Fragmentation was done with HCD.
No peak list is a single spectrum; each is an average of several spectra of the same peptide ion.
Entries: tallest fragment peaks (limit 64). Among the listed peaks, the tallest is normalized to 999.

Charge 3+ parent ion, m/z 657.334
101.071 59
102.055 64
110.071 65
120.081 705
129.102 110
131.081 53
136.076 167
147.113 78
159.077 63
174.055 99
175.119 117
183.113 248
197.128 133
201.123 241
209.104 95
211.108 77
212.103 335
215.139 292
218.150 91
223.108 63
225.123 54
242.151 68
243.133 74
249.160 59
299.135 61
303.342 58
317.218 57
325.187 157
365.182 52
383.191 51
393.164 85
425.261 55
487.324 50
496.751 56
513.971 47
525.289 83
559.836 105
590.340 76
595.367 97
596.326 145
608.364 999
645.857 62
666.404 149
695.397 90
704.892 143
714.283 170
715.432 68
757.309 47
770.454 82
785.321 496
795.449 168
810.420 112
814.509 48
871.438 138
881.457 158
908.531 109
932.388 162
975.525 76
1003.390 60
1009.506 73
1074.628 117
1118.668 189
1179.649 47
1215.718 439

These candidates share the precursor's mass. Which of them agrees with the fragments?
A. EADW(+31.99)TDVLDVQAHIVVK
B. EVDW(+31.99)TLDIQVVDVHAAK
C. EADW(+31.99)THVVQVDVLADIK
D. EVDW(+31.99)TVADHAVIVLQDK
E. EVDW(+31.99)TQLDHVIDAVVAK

E, namely EVDW(+31.99)TQLDHVIDAVVAK. Matched fragment ions of the b and y series: 2 for A, 4 for B, 1 for C, 5 for D and 9 for E.

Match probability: 99%
Assignments: 201.12 -> a2 | 704.89 -> y13++ | 871.44 -> y15++ | 129.10 -> y1-H2O | 218.15 -> y2 | 525.29 -> y10-NH3++ | 147.11 -> y1 | 211.11 -> b2-H2O | 590.34 -> y11++ | 715.43 -> y7 | 110.07 -> Imm-H | 102.06 -> a1 | 645.86 -> y12-NH3++ | 101.07 -> Imm-Q | 317.22 -> y3 | 487.32 -> y5 | 814.51 -> y8